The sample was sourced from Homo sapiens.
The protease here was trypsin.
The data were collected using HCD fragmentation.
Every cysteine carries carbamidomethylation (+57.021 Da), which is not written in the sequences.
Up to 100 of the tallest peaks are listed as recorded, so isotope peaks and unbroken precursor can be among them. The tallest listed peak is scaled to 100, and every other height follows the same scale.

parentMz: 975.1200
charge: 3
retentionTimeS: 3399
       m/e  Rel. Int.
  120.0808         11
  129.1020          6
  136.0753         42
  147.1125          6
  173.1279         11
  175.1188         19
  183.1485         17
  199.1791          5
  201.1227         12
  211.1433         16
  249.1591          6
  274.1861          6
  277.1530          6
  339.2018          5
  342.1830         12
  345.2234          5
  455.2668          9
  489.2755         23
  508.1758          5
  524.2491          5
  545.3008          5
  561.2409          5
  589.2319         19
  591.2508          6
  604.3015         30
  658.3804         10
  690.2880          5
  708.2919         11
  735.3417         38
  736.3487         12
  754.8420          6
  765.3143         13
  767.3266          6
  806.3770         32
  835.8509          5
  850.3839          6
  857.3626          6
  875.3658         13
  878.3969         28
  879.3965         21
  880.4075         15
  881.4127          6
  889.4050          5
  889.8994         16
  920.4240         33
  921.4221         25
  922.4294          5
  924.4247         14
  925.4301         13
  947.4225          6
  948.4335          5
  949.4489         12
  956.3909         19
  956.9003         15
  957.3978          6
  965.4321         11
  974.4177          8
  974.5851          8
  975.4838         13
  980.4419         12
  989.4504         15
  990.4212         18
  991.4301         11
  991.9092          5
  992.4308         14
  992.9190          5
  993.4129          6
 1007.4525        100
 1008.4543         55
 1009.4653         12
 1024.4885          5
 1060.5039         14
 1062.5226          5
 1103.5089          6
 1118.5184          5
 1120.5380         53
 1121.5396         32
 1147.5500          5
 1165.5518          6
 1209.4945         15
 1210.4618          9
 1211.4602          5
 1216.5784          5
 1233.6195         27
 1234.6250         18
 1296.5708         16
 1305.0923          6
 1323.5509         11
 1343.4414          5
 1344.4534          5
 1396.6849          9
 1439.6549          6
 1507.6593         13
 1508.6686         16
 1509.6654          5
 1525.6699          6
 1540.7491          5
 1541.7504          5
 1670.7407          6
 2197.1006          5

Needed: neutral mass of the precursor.
The calculation (m/z − 1.00728) × 3 returns 2922.338 Da.

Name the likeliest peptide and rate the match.
[Acetyl]-GHADSVTGLSLSSEGSYLLSNAMDNTVR
Probability: 90%

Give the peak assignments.
136.08 is imm. Y; 173.13 is int(VT-CO); 175.12 is y_1; 201.12 is int(VT); 249.16 is int(YL-CO); 274.19 is y_2; 277.15 is int(YL); 489.28 is y_4; 591.25 is b_6-H2O; 604.30 is y_5; 735.34 is y_6; 736.35 is y_6 M+1; 767.33 is b_8; 806.38 is y_7; 920.42 is y_8; 921.42 is y_8 M+1; 922.43 is y_8 M+2; 989.45 is y_9-H2O; 990.42 is y_9-NH3; 991.43 is y_9-NH3 M+1; 992.43 is y_9-NH3 M+2; 1007.45 is y_9; 1008.45 is y_9 M+1; 1009.47 is y_9 M+2; 1062.52 is b_11-H2O; 1103.51 is y_10-NH3; 1120.54 is y_10; 1121.54 is y_10 M+1; 1216.58 is y_11-NH3; 1233.62 is y_11; 1234.63 is y_11 M+1; 1396.68 is y_12; 1540.75 is y_14; 1541.75 is y_14 M+1

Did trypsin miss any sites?
Zero.

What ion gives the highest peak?
The ion at m/z 1007.4525 is y_9, corresponding to the last 9 residues (SNAMDNTVR), charge 1+.

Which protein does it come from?
U5 small nuclear ribonucleoprotein 40 kDa protein (SNRNP40, Q96DI7), residues 233 to 260.